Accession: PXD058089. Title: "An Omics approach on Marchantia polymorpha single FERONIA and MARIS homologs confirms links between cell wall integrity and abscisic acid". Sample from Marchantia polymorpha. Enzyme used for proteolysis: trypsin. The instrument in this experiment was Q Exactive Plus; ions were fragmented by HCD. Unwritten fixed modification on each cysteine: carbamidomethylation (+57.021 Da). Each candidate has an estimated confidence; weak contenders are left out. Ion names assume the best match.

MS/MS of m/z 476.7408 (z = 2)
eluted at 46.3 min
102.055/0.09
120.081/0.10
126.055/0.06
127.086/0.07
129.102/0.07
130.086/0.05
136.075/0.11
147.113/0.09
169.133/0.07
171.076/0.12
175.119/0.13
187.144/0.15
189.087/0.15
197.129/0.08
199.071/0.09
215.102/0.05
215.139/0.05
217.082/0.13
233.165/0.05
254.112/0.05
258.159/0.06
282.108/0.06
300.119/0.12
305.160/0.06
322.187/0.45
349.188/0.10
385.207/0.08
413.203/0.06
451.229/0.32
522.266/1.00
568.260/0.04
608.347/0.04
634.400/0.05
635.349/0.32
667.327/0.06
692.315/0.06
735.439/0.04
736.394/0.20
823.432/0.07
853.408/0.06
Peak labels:
mz,ion
102.055,a1
120.081,F immonium
175.119,y1
187.144,int. TL-28
189.087,a2
197.129,int. TL-18
199.071,b2-18
215.139,int. TL
217.082,b2
300.119,b3-18
305.160,y2-17
322.187,y2
413.203,b4-18
451.229,y3
522.266,y4
635.349,y5
736.394,y6
823.432,y7
Interpretation: ESTLAEFR (99%)
Mods: none; Formula: C41H65N11O15; Monoisotopic mass: 951.4662 Da; Error: +0.9 ppm; Explained intensity: 71%; Cleavages seen: 7 of 7